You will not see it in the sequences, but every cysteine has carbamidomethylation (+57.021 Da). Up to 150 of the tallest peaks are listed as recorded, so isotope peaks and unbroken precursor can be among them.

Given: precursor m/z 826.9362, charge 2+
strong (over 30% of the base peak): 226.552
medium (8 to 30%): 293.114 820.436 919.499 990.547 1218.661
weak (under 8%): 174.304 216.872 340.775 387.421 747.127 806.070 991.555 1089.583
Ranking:
1. SALYEVAVRPQLGSY (0.45)
2. SALYEVAVRPQIGSY (0.45)
Ion assignments for the first candidate: 820.436 y7, 919.499 y8, 990.547 y9, 991.555 y9 isotope, 1089.583 y10, 1218.661 y11

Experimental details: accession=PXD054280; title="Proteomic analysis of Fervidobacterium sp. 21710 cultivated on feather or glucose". Experimental condition: organism: Fervidobacterium sp; strain: DSM 21710; genome: CP126500. The sample was digested using trypsin. The mass spectrometer used for acquisition was Orbitrap Exploris 480.